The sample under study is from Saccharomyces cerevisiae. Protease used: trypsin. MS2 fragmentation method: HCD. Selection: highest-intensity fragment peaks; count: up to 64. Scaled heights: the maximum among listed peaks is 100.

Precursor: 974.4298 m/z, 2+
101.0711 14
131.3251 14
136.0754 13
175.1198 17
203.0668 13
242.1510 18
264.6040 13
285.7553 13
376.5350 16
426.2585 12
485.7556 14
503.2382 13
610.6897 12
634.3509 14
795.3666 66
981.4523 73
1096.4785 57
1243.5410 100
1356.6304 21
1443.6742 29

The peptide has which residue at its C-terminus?
R, that is, arginine.

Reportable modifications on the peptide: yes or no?
Yes. Modification list: deamidation on N9.

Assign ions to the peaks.
175.1198 y(1), 795.3666 y(7), 981.4523 y(8), 1096.4785 y(9), 1243.5410 y(10), 1356.6304 y(11), 1443.6742 y(12), 203.0668 b(2), 101.0711 imm(Q)

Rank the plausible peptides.
DSSSQSIFN(deam)WGFSEAER (99%)

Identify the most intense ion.
m/z 1243.5410 = y(10); the last 10 residues (FNWGFSEAER), charge 1+.